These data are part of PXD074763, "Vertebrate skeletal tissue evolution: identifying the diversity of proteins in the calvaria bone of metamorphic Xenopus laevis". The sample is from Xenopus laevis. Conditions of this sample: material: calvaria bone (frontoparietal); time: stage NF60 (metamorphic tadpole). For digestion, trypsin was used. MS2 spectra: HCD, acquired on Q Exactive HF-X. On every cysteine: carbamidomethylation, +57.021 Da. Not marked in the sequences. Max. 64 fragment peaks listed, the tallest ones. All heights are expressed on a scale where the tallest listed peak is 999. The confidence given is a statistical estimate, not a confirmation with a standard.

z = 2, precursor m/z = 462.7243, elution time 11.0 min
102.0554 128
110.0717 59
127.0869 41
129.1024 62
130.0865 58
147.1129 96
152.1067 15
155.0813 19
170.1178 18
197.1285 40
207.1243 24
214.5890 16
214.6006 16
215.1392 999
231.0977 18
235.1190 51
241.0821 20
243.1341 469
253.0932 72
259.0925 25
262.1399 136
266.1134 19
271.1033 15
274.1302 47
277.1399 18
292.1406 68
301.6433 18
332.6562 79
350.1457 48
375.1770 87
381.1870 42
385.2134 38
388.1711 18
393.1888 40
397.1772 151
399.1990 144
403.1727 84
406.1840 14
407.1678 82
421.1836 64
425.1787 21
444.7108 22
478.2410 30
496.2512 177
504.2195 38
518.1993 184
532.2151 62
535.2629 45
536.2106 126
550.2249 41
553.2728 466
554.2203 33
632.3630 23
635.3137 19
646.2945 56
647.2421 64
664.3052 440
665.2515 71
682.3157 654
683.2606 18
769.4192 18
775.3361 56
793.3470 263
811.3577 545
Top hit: LEEGPHDK
Match confidence: 99%
Modifications: none
Elemental formula: C39H61N11O15
Calculated monoisotopic mass: 923.4349 Da
Intensity explained: 81%
Order taken from the database: none
Peak labels: E immonium 102.0554, H immonium 110.0717, internal GP-28 127.0869, y1-18 129.1024, y1-17 130.0865, y1 147.1129, internal GP 155.0813, internal PH-28 207.1243, a2 215.1392, internal EE-28 231.0977, internal PH 235.1190, internal EE-18 241.0821, b2 243.1341, internal HD 253.0932, internal EE 259.0925, y2 262.1399, y5^2 277.1399, internal GPH 292.1406, y6-18^2 332.6562, internal PHD 350.1457, y3-18 381.1870, y7-18^2 397.1772, y3 399.1990, y7^2 406.1840, internal GPHD 407.1678, internal EGPH 421.1836, y4-18 478.2410, y4 496.2512, y5-18 535.2629, y5 553.2728, y6-18 664.3052, y6 682.3157, y7-18 793.3470, y7 811.3577